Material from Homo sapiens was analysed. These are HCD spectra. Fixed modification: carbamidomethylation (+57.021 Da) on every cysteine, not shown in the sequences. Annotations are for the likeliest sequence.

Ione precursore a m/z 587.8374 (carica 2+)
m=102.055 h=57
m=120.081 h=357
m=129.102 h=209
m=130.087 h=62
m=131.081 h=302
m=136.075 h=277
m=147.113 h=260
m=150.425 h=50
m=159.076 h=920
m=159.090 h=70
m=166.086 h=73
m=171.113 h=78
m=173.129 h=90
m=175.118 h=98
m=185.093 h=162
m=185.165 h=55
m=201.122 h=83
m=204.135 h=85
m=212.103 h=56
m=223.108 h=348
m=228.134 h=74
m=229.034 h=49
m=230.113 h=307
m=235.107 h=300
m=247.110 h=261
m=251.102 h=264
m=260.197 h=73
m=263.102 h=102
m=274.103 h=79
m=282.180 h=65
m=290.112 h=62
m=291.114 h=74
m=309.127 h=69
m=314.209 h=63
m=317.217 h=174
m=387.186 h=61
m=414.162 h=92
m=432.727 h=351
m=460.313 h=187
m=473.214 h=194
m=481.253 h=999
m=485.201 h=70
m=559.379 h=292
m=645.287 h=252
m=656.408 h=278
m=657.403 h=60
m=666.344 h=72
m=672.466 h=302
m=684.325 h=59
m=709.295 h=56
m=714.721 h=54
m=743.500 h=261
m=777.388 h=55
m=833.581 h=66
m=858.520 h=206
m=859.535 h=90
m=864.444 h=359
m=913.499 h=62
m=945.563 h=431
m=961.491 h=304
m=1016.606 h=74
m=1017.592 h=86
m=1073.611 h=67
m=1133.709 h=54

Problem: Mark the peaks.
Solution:
129.102 → y1-H2O
130.087 → y1-NH3
131.081 → a2
147.113 → y1
159.076 → b2
212.103 → b3-H2O
230.113 → b3
260.197 → y2
274.103 → internal ASD
314.209 → internal IVT
387.186 → internal SDAI
414.162 → b5-H2O
460.313 → y4
485.201 → b6-H2O
559.379 → y5
672.466 → y6
743.500 → y7
945.563 → y9
1016.606 → y10
1073.611 → y11

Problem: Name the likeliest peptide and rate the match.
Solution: TGASDAIVTVLK
ID confidence: confident
Runners-up: none

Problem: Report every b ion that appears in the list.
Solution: b2 and b3.